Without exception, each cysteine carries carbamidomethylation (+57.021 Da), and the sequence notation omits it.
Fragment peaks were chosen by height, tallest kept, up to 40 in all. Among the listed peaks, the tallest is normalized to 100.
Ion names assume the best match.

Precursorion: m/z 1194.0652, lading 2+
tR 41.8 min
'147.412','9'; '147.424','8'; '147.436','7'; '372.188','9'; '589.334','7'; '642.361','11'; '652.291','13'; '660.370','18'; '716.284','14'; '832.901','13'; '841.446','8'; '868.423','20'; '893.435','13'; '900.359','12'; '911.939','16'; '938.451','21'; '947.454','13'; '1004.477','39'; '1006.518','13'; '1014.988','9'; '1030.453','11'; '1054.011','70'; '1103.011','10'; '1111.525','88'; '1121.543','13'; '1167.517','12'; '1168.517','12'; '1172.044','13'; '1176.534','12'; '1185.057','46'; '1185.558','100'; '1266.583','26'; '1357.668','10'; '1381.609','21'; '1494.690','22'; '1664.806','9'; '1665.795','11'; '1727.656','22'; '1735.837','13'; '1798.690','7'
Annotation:
- 652.29: y6
- 893.44: y9
- 1006.52: y10
- 1121.54: y11
- 1357.67: y13
- 1014.99: y19²⁺
- 716.28: b6
- 1030.45: b9
- 1167.52: b10
- 1266.58: b11
- 1381.61: b12
- 1494.69: b13
- 1664.81: b15
- 832.90: b15²⁺
- 1735.84: b16
- 868.42: b16²⁺
- 911.94: b17²⁺
- 947.45: b18²⁺
- 1004.48: b19²⁺
- 1054.01: b20²⁺
- 1111.53: b21²⁺
- 938.45: b18-H2O²⁺
- 1103.01: b21-NH3²⁺
- 1185.06: parent-H2O²⁺
- 1185.56: parent-NH3²⁺
- 372.19: int SANV
- 1168.52: b10+i
- 1665.80: b15+i
Sequence: TQENQDRGTHVDLGLASANVDF
Est. probability: 99%
Modified residues: none
Elemental formula: C99H155N31O38
Theoretical neutral mass: 2386.1149 Da
Intensity explained: 83%
Backbone bonds with an ion: 14 of 21
Measured neutral mass: 2386.116 Da

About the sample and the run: Recorded for this sample: run type: standard. For these spectra the fragmentation method was HCD. Sample: chemically synthesised peptides.